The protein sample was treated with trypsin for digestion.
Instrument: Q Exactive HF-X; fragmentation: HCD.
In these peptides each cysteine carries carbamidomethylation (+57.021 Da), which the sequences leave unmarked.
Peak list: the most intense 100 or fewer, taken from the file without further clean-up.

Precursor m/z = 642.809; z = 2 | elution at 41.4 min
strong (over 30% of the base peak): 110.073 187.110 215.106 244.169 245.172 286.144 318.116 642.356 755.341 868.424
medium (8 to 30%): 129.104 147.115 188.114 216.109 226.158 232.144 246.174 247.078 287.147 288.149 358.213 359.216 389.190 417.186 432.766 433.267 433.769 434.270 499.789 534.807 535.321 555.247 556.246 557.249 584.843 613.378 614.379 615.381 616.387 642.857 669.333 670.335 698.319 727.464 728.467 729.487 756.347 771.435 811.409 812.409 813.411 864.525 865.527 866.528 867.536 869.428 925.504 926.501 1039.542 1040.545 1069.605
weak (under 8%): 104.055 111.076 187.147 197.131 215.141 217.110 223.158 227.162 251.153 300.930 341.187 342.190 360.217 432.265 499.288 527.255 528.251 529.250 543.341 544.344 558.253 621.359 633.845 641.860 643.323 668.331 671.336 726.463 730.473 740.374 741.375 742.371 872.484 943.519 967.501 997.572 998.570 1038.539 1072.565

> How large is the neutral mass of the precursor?
The calculation (m/z − 1.00728) × 2 returns 1283.603 Da.

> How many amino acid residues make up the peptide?
Its length is 12 residues.

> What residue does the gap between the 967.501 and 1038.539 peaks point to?
The gap is 71.038, which matches alanine (A), residue mass 71.037.

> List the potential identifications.
MDAVLGYSTDGR
Confidence: high, 99%

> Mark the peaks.
232.144 y2, 698.319 y6, 755.341 y7, 868.424 y8, 967.501 y9, 1038.539 y10, 247.078 b2, 318.116 b3, 417.186 b4, 389.190 a4, 104.055 imm(M), 756.347 y7 isotope, 869.428 y8 isotope

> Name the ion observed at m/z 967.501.
At m/z 967.501 the ion is y9, which denotes the last 9 residues (VLGYSTDGR), charge 1+.

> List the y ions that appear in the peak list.
y2, y6, y7, y8, y9 and y10.

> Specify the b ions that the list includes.
b2, b3 and b4.